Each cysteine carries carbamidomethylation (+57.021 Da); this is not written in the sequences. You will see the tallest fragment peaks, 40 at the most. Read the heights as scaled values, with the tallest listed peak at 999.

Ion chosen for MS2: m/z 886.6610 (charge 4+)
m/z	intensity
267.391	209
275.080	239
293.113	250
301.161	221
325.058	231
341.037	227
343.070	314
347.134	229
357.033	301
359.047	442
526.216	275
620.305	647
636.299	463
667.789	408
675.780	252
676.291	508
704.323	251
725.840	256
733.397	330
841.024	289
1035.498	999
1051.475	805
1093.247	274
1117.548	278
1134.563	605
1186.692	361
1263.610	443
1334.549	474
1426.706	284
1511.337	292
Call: MSKEVEDSELADVAAVSAGNNYEVGNMIAEAMAK 0.60
Interpreted peaks:
620.31: y6+
667.79: b12++
704.32: b6+
733.40: y7+
1035.50: y10+
1117.55: y11-NH3+
1134.56: y11+
1263.61: y12+

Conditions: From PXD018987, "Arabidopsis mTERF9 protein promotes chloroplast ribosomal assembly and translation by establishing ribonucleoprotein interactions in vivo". Sample origin: Arabidopsis thaliana. The sample was digested using trypsin. Instrument of acquisition: Q Exactive.